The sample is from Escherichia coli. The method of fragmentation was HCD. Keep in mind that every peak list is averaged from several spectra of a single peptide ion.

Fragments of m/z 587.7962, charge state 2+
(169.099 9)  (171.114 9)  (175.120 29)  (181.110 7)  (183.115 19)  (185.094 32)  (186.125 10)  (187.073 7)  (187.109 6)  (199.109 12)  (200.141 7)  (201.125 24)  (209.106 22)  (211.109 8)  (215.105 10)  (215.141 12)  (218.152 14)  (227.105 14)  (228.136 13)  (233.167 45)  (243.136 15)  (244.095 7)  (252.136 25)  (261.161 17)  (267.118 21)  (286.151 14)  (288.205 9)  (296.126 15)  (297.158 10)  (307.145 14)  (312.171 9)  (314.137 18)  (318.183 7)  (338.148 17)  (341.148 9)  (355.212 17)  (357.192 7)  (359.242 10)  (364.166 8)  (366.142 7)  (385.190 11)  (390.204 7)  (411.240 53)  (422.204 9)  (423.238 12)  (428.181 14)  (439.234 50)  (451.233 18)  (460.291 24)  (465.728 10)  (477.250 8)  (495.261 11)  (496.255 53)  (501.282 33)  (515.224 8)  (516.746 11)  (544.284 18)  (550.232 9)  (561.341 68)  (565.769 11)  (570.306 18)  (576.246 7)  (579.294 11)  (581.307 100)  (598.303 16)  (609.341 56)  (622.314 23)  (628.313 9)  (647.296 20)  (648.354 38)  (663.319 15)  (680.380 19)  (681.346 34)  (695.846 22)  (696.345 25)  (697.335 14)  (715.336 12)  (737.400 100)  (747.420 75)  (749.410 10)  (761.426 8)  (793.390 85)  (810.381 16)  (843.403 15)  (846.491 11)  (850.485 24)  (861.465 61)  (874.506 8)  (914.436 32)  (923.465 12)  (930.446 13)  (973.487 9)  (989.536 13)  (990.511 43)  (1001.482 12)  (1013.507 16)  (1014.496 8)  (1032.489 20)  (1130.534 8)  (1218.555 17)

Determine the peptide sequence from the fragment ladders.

With a charge of 2+, the precursor at m/z 587.7962 amounts to 1173.578 Da as a neutral molecule.

y ladder, starting at 19.018 for water plus a proton, read from the C-terminus:
y1 175.120: +156.102 = R
y2 288.205: +113.085 = L/I
y3 359.242: +71.037 = A
y4 460.291: +101.049 = T
y5 561.341: +101.050 = T
y6 747.420: +186.079 = W
y7 861.465: +114.045 = N
y8 990.511: +129.046 = E
Gap between the last y ion and the whole peptide (MH+): 184.07 = perhaps P + S (order unknown)

b ladder, read from the N-terminal end, beginning with a proton (1.007):
b2 185.094: +184.087 = perhaps P + S (order unknown)
b3 314.137: +129.043 = E
b4 428.181: +114.044 = N

Sequence with mass gaps: [184.087 Da]ENWTTALR. Any L could be I.

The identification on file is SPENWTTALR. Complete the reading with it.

184.087 = SP (calculated 184.085)
Peptide mass: 1173.578 Da (calculated).

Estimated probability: 99%
Ions assigned:
y1: 175.120
b2: 185.094
y2: 288.205
b3-H2O: 296.126
b3: 314.137
internal-PEN: 341.148
y3: 359.242
b4: 428.181
y4: 460.291
y9(2+): 544.284
y5: 561.341
y6: 747.420
y7: 861.465
y8-NH3: 973.487
y8: 990.511